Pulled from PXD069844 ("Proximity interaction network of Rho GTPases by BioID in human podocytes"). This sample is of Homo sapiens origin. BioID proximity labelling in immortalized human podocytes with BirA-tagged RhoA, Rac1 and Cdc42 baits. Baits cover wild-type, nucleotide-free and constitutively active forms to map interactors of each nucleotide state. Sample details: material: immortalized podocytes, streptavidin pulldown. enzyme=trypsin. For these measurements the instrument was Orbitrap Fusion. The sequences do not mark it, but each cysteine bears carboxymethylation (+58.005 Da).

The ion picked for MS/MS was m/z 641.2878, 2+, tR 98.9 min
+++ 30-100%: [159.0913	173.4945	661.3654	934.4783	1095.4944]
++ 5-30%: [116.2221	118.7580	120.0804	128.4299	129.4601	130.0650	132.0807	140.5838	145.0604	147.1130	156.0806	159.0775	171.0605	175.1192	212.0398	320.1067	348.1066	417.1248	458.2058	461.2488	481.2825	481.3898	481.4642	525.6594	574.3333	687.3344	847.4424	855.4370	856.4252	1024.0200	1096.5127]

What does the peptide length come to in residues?
It contains 10 residues.

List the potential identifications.
1. WCSWSLSQAR, probability 99%

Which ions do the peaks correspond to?
175.12 (y1) | 461.25 (y4) | 574.33 (y5) | 661.37 (y6) | 847.44 (y7) | 934.48 (y8) | 1095.49 (y9) | 348.11 (b2) | 417.12 (b3-18) | 320.11 (a2) | 159.09 (immonium W)

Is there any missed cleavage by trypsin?
None present.

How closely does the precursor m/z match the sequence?
Referenced to the computed m/z of 641.2877, the error is +0.2 ppm.

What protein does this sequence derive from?
Amino acid transporter heavy chain SLC3A2 (SLC3A2, P08195), residues 430 to 439.

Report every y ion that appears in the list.
y1, y4, y5, y6, y7, y8 and y9.